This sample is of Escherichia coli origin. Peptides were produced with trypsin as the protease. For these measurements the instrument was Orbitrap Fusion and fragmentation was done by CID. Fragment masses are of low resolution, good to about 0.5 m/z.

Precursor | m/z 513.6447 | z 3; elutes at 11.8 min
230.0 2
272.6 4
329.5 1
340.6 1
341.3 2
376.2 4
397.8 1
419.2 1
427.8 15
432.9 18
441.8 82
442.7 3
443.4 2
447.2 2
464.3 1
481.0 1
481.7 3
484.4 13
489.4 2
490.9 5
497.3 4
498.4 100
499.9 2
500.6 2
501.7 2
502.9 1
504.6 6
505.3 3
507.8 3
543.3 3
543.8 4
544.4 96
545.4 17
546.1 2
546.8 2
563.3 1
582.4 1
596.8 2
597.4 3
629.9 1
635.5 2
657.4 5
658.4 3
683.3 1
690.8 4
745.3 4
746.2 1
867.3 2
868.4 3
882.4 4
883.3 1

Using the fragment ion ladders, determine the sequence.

Charge 3+ and m/z 513.6447 put the neutral mass of the precursor at 1537.912 Da.

y ladder, starting at 19.018 for water plus a proton, read from the C-terminus:
y1 376.2: +357.2 = K(+229.16)
y2 447.2: +71.0 = A
y3 544.4: +97.2 = P
y4 657.4: +113.0 = L/I
The whole peptide (MH+) lies 881.5 above the last y ion, matching a gap, left open

Here is the b series, read from the N-terminus and starting from a proton (1.007):
b? 658.4: +657.4 = a gap, perhaps A + K(+229.16), after taking off the terminal +229.16
b? 745.3: +86.9 = S
b? 882.4: +137.1 = H

What the steps support is <657.4>SHLPAK[+229.1629]; they leave the rest open. Leu and Ile weigh the same, so both are written L.

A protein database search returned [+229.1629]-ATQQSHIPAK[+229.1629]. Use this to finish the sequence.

- [+229.1629]-ATQQ: calculated 657.365, observed 657.4
The peptide's calculated mass is 1537.898 Da.

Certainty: near certain
Explained peaks: 272.6 is y3^2 | 376.2 is y1 | 432.9 is b6-18^2 or y6-17^2 | 447.2 is y2 | 498.4 is b7^2 | 505.3 is y7^2 | 544.4 is y3 | 545.4 is y3 13C | 657.4 is y4 | 658.4 is b4 | 745.3 is b5 | 746.2 is b5 13C | 882.4 is b6 | 883.3 is b6 13C